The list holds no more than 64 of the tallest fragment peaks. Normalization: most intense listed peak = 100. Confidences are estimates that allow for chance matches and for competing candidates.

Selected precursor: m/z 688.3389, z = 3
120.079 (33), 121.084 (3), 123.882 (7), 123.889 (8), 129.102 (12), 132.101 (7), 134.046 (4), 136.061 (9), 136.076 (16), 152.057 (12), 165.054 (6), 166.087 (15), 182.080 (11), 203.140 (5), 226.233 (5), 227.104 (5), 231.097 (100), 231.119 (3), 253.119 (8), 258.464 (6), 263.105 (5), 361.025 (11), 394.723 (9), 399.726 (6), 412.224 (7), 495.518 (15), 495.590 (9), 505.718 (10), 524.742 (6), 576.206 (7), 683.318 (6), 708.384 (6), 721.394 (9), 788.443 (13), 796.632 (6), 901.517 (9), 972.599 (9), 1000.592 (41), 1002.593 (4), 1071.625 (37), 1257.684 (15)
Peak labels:
134.046  y(1) +D
231.097  y(2) +P
788.443  b(7)
394.723  b(7)^2
901.517  b(8) +L
1000.592  b(9) +V
1071.625  b(10) +A
1257.684  b(12) +GE
972.599  a(9)
227.104  internal-EP
120.079  immonium F
121.084  immonium F 13C
Best candidate: GTFNVIRLVAGEM(ox)GQNEPD - 0.90
Modified residues: oxidation on M13
Monoisotopic mass: 2061.9790 Da
Mass error: +7.7 ppm
Matched intensity: 54%
Bond coverage: 7 of 18
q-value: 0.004
Source protein: 3-hydroxyacyl-CoA dehydrogenase type-2 (HSD17B10, Q99714)
Residues: 124-142
Taxon: Homo sapiens

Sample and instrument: Taxon: Homo sapiens. Experimental condition: strain: C1R.B*35:01; material: B-lymphoblastoid cells; genotype: transfected with HLA-B*35:01; treatment: uninfected; extract: HLA class I peptides immunopurified with W6/32 antibody; fraction: pool 7. No protease step here; the peptides were measured undigested. Mass spectrometer: Q Exactive.